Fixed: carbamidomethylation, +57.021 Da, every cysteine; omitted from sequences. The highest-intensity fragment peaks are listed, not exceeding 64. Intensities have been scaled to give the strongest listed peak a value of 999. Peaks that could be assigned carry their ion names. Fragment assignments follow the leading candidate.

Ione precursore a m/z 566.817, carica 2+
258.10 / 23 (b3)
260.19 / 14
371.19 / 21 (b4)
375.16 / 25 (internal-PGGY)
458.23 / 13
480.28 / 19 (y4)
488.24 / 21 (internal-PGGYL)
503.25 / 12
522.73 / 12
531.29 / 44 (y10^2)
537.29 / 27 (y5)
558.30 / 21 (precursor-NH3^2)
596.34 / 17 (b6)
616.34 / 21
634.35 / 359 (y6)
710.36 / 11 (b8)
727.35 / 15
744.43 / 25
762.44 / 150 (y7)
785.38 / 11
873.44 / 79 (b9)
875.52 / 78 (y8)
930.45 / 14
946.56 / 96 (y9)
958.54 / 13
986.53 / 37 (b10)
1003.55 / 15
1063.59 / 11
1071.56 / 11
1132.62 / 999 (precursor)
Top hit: ADALKPGGYLK
Est. probability: 0.99
Modified residues: none | Elemental formula: C52H85N13O15 | Intensity explained: 91% | Bond coverage: 10 of 10 | Organism: Periconia digitata | Observed mass: 1131.619 Da | Termini: one end was not made by the enzyme | Residues whose order the peaks leave open: none

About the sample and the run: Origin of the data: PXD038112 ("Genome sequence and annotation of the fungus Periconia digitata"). Sample from Periconia digitata. Sample details: strain: Y3 (CNCM I-4278); material: mycelium. The protease used was trypsin. These spectra were measured on timsTOF Pro.